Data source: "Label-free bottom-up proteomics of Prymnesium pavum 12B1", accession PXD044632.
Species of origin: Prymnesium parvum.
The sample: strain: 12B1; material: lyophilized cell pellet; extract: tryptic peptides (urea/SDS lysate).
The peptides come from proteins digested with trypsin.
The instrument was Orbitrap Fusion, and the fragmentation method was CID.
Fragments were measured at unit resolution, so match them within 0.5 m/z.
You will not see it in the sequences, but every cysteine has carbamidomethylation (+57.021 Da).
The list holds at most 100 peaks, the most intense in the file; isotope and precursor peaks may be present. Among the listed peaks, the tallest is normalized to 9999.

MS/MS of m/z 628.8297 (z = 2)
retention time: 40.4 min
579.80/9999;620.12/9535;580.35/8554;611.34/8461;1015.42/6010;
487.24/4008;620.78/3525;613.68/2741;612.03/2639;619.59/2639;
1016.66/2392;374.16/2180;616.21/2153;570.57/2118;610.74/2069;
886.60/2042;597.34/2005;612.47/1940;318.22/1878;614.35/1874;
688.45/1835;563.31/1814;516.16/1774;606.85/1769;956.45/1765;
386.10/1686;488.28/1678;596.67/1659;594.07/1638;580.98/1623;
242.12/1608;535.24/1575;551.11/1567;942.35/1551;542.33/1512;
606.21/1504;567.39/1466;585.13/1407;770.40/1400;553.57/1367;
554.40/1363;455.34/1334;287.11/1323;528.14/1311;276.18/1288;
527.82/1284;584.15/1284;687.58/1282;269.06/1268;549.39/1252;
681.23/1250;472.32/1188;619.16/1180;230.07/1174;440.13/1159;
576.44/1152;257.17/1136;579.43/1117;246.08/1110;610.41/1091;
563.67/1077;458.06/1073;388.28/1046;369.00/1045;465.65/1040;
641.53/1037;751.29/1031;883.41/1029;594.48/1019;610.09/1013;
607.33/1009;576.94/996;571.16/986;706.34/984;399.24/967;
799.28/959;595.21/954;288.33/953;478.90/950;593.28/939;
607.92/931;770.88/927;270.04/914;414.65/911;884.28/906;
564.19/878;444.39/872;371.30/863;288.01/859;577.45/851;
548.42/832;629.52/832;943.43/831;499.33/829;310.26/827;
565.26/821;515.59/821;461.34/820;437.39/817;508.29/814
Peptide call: LQEQAAELQAR (0.99)
Elemental formula: C52H89N17O19
Precursor error: -5.7 ppm
Intensity explained: 20%
Source protein: GRIP domain-containing protein (AB1Y20_012094, A0AB34INH8)
Neutral mass: 1255.645 Da
Identified fragments:
| m/z | ion |
|---|---|
| 620.12 | p-H2O^2 |
| 1015.42 | y9 |
| 487.24 | y4 |
| 620.78 | p-NH3^2 |
| 374.16 | y3 |
| 616.21 | y5 |
| 488.28 | y4 M+1 |
| 242.12 | b2 |
| 770.40 | b7 |
| 246.08 | y2 |
| 883.41 | b8 |
| 499.33 | b4 |